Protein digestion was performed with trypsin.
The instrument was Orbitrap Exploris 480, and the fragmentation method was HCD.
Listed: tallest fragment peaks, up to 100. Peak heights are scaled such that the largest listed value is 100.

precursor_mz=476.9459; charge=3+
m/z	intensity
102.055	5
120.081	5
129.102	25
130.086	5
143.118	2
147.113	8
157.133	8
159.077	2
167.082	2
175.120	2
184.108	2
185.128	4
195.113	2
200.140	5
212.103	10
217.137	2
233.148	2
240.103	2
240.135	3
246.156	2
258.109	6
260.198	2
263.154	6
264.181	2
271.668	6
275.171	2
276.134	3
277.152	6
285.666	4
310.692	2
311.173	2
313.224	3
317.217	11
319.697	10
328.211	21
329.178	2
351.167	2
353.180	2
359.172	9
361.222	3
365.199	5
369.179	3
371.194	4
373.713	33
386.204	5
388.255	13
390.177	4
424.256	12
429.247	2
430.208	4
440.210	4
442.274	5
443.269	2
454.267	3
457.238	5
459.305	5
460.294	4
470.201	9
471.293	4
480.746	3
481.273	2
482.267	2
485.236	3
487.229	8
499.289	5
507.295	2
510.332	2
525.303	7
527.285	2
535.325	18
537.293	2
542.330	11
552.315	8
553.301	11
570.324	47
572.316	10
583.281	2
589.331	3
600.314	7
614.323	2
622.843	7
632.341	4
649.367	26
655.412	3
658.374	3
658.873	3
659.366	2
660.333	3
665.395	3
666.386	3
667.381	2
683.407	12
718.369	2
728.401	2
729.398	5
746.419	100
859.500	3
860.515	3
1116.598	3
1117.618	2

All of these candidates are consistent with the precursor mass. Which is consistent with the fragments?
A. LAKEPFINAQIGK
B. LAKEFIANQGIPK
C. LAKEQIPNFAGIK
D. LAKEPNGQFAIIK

Option C, LAKEQIPNFAGIK. Matched fragment ions of the b and y series: 8 for A, 10 for B, 16 for C and 8 for D.

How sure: very strong
Assigned peaks: y(7) = 746.419 | b(5) = 570.324 | y(7)++ = 373.713 | y(6) = 649.367 | y(1)-H2O = 129.102 | y(5) = 535.325 | y(4) = 388.255 | b(4)-H2O = 424.256 | b(6) = 683.407 | b(5)-NH3 = 553.301 | y(3) = 317.217 | a(5) = 542.330 | int. PN = 212.103 | int. PNF = 359.172 | a(2) = 157.133 | y(1) = 147.113 | int. PNFAG = 487.229 | b(5)-H2O = 552.315 | int. PNFAGI = 600.314 | int. EQ = 258.109 | b(5)-NH3++ = 277.152 | int. AKEQ = 457.238 | Imm-E = 102.055 | int. KEQI = 499.289 | y(1)-NH3 = 130.086 | int. KEQ = 386.204 | y(7)-NH3 = 729.398 | Imm-F = 120.081 | y(7)-NH3++ = 365.199 | int. AK = 200.140 | b(2) = 185.128 | int. NFAG = 390.177 | b(5)++ = 285.666 | int. PNFA = 430.208 | y(6)-NH3 = 632.341 | int. EQI = 371.194 | b(3) = 313.224 | y(10) = 1116.598 | y(12)++ isotope = 658.873 | y(12)++ = 658.374 | b(6)-H2O = 665.395 | int. FAG = 276.134 | b(6)-NH3 = 666.386 | a(6) = 655.412 | y(8) = 859.500 | int. EQI-H2O = 353.180 | int. PN-CO = 184.108 | y(2) = 260.198